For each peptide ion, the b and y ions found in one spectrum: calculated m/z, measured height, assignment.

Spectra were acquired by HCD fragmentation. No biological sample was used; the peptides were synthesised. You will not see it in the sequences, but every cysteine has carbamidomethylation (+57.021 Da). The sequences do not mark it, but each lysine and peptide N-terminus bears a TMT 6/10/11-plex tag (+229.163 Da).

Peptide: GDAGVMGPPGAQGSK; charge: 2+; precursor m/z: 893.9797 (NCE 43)
287.192   10 "b1"; 376.276   21 "y1"; 402.219   77 "b2"
463.308   13 "y2"; 473.256   25 "b3"; 485.780   7 "y8^2+"
520.329   30 "y3"; 530.277   100 "b4"; 629.346   61 "b5"
648.388   14 "y4"; 719.425   8 "y5"; 760.386   29 "b6"
776.446   10 "y6"; 817.408   30 "b7"; 873.499   23 "y7"
914.460   5 "b8"; 970.552   18 "y8"; 1027.573   13 "y9"
1068.535   2 "b10"; 1158.614   4 "y10"

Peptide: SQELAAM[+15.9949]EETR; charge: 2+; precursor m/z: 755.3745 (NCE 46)
175.119   66 "y1"; 276.167   89 "y2"; 317.202   34 "b1"
341.147   1 "y5^2+"; 405.209   19 "y3"; 445.261   32 "b2"
534.252   14 "y4"; 574.303   100 "b3"; 687.387   59 "b4"
758.425   53 "b5"; 829.462   29 "b6"

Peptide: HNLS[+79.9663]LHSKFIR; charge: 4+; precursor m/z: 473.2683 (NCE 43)
175.119   66 "y1"; 184.118   18 "b1^2+"; 241.140   37 "b2^2+"
288.203   6 "y2"; 297.682   5 "b3^2+"; 339.545   14 "y6^3+"
367.229   85 "b1"; 377.240   2 "y7^3+"; 396.768   14 "y4^2+"
435.271   11 "y3"; 440.284   100 "y5^2+"; 481.272   53 "b2"
508.814   68 "y6^2+"; 565.356   12 "y7^2+"; 594.356   8 "b3"
879.561   3 "y5"; 1016.620   1 "y6"

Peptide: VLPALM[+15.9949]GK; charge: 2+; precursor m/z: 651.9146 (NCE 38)
329.239   100 "b1"; 347.212   2 "y4^2+"; 376.276   12 "y1"
431.257   5 "y6^2+"; 433.297   23 "y2"; 442.323   85 "b2"
487.799   1 "y7^2+"; 539.375   3 "b3"; 580.333   5 "y3"
610.413   11 "b4"; 693.417   3 "y4"; 723.497   9 "b5"
764.454   2 "y5"; 861.507   15 "y6"; 870.532   1 "b6"
927.553   1 "b7"; 974.591   3 "y7"

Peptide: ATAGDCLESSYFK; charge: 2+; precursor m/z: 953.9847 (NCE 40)
301.207   79 "b1"; 376.276   69 "y1"; 402.255   68 "b2"
473.292   31 "b3"; 523.344   48 "y2"; 530.314   18 "b4"
645.341   100 "b5"; 686.407   21 "y3"; 773.440   18 "y4"
805.371   49 "b6"; 860.472   26 "y5"; 918.455   21 "b7"
989.514   9 "y6"; 1047.498   26 "b8"; 1102.598   3 "y7"
1134.530   10 "b9"; 1221.562   5 "b10"; 1262.629   6 "y8"
1377.656   2 "y9"; 1384.625   2 "b11"; 1434.677   3 "y10"

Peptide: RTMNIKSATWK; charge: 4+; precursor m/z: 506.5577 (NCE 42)
193.639   4 "b1^2+"; 244.163   5 "b2^2+"; 366.705   11 "b4^2+"
376.276   100 "y1"; 430.597   11 "b7^3+"; 431.276   4 "y7^3+"
454.276   4 "b8^3+"; 487.959   7 "b9^3+"; 549.985   4 "b10^3+"
562.355   33 "y2"; 589.869   11 "y6^2+"; 601.876   6 "b6^2+"
618.359   5 "b3"; 645.392   9 "b7^2+"; 663.403   21 "y3"
680.910   19 "b8^2+"; 734.440   8 "y4"; 821.472   15 "y5"
845.486   6 "b5"

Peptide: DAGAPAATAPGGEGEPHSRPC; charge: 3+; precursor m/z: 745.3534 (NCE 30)
276.101   8 "y2"; 328.650   2 "y5^2+"; 345.197   1 "b1"
377.177   17 "y6^2+"; 416.234   2 "b2"; 432.202   3 "y3"
470.209   3 "y8^2+"; 473.256   2 "b3"; 519.234   7 "y4"
534.730   1 "y9^2+"; 544.293   50 "b4"; 563.241   4 "y10^2+"
591.751   4 "y11^2+"; 640.278   100 "y12^2+"; 656.293   2 "y5"
675.796   12 "y13^2+"; 712.383   18 "b6"; 726.320   2 "y14^2+"
753.346   28 "y6"; 783.420   16 "b7"; 858.413   2 "b17^2+"
882.389   1 "y7"; 884.468   13 "b8"; 939.410   8 "y8"
955.505   28 "b9"; 979.980   3 "b19^2+"; 1068.453   2 "y9"
1125.474   3 "y10"; 1182.496   7 "y11"; 1279.548   44 "y12"
1350.586   3 "y13"; 1481.707   2 "b15"

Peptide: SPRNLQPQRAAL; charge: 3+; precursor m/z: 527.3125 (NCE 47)
132.102   23 "y1"; 203.139   11 "y2"; 285.682   20 "b3^2+"
317.202   75 "b1"; 342.703   24 "b4^2+"; 399.245   26 "b5^2+"
430.277   9 "y4"; 463.274   87 "b6^2+"; 511.801   9 "b7^2+"
558.336   13 "y5"; 575.830   33 "b8^2+"; 632.368   15 "y11^2+"
655.389   100 "y6"; 783.447   17 "y7"; 797.483   6 "b5"
896.531   8 "y8"; 925.542   6 "b6"; 1010.574   16 "y9"

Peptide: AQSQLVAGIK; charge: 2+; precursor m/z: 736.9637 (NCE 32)
301.207   45 "b1"; 376.276   83 "y1"; 429.266   46 "b2"
489.360   16 "y2"; 516.298   23 "b3"; 546.381   70 "y3"
617.418   100 "y4"; 644.357   62 "b4"; 716.487   57 "y5"
757.441   82 "b5"; 829.571   36 "y6"; 856.509   87 "b6"
927.546   45 "b7"; 957.629   16 "y7"; 984.568   41 "b8"
1044.661   31 "y8"; 1097.652   37 "b9"; 1172.720   26 "y9"

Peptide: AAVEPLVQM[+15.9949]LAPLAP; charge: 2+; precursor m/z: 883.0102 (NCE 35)
116.071   11 "y1"; 187.108   27 "y2"; 372.244   13 "b2"
397.245   22 "y4"; 471.313   22 "b3"; 600.355   98 "b4"
697.408   15 "b5"; 810.492   99 "b6"; 909.561   100 "b7"
1037.619   34 "b8"; 1184.655   21 "b9"; 1297.739   16 "b10"
1368.776   12 "b11"

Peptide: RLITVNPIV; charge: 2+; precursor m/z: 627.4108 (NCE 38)
231.170   4 "y2"; 328.223   10 "y3"; 357.247   6 "b4^2+"
386.271   3 "b1"; 406.781   7 "b5^2+"; 463.803   100 "b6^2+"
499.355   2 "b2"; 512.329   65 "b7^2+"; 568.871   9 "b8^2+"
612.439   1 "b3"; 713.487   3 "b4"; 812.556   4 "b5"
926.598   29 "b6"

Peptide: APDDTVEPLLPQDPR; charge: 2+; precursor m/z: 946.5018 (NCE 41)
175.119   27 "y1"; 272.172   100 "y2"; 301.207   16 "b1"
513.287   7 "b3"; 612.310   2 "y5"; 628.314   15 "b4"
729.362   8 "b5"; 828.430   4 "b6"; 935.531   3 "y8"
957.473   8 "b7"; 1054.525   2 "b8"; 1167.609   2 "b9"

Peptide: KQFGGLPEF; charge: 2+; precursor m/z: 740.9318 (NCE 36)
166.086   3 "y1"; 295.129   5 "y2"; 392.182   46 "y3"
460.292   13 "b4^2+"; 488.803   100 "b5^2+"; 505.266   3 "y4"
545.345   78 "b6^2+"; 587.428   18 "b1"; 593.871   6 "b7^2+"
658.392   34 "b8^2+"; 715.487   13 "b2"; 862.555   8 "b3"
919.577   14 "b4"; 976.598   73 "b5"; 1089.682   53 "b6"
1315.777   1 "b8"

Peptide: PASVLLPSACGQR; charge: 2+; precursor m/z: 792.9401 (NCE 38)
175.119   74 "y1"; 303.178   4 "y2"; 360.199   13 "y3"
398.260   40 "b2"; 485.292   61 "b3"; 520.230   5 "y4"
584.361   62 "b4"; 591.267   10 "y5"; 594.314   16 "y11^2+"
697.445   100 "b5"; 775.352   78 "y7"; 810.529   75 "b6"
888.436   23 "y8"; 1001.520   35 "y9"; 1100.588   14 "y10"
1187.620   20 "y11"; 1258.657   13 "y12"